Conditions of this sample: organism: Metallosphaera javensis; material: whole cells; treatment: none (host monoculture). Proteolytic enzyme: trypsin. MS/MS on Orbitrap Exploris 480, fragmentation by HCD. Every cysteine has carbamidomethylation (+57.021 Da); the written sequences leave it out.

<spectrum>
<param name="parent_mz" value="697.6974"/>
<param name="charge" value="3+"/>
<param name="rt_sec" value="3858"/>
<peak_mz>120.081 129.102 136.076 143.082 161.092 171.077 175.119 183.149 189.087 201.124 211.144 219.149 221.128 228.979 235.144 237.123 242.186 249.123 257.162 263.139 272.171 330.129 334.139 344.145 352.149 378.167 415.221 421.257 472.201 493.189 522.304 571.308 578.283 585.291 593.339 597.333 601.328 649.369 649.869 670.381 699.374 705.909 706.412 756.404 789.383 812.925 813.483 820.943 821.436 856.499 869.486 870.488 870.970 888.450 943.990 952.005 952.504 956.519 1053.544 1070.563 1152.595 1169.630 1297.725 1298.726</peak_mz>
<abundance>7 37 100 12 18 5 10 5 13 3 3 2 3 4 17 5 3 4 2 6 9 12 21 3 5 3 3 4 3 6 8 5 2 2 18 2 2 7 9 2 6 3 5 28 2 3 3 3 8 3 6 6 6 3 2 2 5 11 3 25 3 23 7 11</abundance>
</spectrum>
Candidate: STYVDDIKVNSLYATFVR
Estimated probability: 99%
Modifications: none
Calculated monoisotopic mass: 2090.0684 Da
Error: +0.9 ppm
Explained intensity: 76%
Backbone bonds with an ion: 14 of 17
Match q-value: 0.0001
Neutral mass: 2090.070 Da
Matched peaks: immonium Y = 136.076; y6 = 756.404; y9 = 1070.563; y10 = 1169.630; b3-H2O = 334.139; y5 = 593.339; a2 = 161.092; internal YV-CO = 235.144; b2 = 189.087; internal VDD = 330.129; y11 isotope = 1298.726; y8 = 956.519; y1 = 175.119; y11++ isotope = 649.869; y4 = 522.304; y11 = 1297.725; immonium F = 120.081; y11++ = 649.369; y7 isotope = 870.488; y7 = 869.486; internal YV = 263.139; internal YVDD = 493.189; b2-H2O = 171.077; y16++ isotope = 952.504; y12++ isotope = 706.412; b3 = 352.149; y3 = 421.257; internal TF = 249.123; internal TF-CO = 221.128; y12++ = 705.909; internal IK = 242.186; y9-NH3 = 1053.544; y14++ = 820.943; internal SL = 201.124; y10-NH3 = 1152.595; internal DDI = 344.145; internal YVD = 378.167; y16++ = 952.005; y2-NH3 = 257.162